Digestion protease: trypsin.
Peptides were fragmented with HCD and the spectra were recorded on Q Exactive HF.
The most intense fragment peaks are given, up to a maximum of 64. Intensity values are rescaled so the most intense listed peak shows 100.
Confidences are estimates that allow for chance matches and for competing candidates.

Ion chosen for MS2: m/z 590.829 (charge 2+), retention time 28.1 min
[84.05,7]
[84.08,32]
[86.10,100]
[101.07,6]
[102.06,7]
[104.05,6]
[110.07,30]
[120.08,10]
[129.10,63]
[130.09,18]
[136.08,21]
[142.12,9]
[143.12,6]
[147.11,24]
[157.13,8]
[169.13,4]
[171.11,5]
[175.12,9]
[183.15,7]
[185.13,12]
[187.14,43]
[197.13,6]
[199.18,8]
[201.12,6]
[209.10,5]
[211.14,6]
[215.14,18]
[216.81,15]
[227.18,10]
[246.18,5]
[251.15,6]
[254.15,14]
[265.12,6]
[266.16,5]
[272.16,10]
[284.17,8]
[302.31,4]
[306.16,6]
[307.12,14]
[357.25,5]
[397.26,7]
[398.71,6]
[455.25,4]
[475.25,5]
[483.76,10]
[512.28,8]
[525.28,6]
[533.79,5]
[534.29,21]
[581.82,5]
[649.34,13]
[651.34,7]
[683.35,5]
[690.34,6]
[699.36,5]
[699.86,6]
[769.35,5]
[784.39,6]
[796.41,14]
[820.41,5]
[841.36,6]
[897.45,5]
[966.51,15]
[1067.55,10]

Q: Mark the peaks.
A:
  147.11 y1 +K
  284.17 y2 +H
  397.26 y3 +L
  512.28 y4 +D
  649.34 y5 +H
  796.41 y6 +F
  398.71 y6++
  455.25 y7++ +L
  966.51 y8 +G
  483.76 y8++
  1067.55 y9 +T
  534.29 y9++
  215.14 b2 +IT
  272.16 b3 +G
  784.39 b7
  129.10 y1-H2O
  130.09 y1-NH3
  266.16 y2-H2O
  475.25 y8-NH3++
  525.28 y9-H2O++
  197.13 b2-H2O
  254.15 b3-H2O
  187.14 a2
  581.82 parent-H2O++
  143.12 GL-CO internal
  171.11 GL internal
  251.15 LH internal
  84.08 immonium K-NH3
  86.10 immonium L/I
  110.07 immonium H
  120.08 immonium F

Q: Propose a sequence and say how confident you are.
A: ITGLFHDLHK
Reliability: secure, 99%
Not ruled out: none close

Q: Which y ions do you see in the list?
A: y1, y2, y3, y4, y5, y6, y7, y8 and y9.

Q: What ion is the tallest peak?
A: Ion: immonium L/I. m/z: 86.10. Corresponds to the immonium ion of leucine or isoleucine.

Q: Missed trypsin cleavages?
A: Missed cleavages: none.